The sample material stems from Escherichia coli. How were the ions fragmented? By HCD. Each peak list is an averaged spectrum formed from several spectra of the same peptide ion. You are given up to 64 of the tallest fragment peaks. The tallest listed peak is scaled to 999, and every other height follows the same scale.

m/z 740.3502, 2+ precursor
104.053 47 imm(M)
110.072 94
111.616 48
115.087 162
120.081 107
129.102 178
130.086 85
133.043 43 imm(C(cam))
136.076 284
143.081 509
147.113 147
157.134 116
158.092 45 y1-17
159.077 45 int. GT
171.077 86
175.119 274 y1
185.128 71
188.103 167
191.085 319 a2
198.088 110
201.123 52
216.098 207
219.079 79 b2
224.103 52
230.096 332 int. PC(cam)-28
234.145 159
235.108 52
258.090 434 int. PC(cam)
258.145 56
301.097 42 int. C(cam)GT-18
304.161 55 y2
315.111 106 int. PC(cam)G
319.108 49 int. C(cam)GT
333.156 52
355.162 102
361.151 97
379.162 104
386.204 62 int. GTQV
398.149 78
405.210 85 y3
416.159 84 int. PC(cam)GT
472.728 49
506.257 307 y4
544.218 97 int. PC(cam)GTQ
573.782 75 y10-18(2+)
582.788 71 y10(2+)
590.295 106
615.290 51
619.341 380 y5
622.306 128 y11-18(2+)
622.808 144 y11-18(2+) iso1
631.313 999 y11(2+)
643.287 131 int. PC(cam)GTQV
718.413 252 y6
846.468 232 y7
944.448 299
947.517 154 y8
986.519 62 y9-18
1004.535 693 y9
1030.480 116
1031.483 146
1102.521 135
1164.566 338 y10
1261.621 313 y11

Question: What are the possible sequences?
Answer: SMPC(cam)GTQVITTER
ID confidence: firm, 99%
Other contenders: nothing close

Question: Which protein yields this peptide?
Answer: Gamma-glutamylputrescine oxidoreductase (puuB, P37906), residues 250 to 262.

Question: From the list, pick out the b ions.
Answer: b2.

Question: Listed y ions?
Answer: y1, y2, y3, y4, y5, y6, y7, y8, y9, y10 and y11.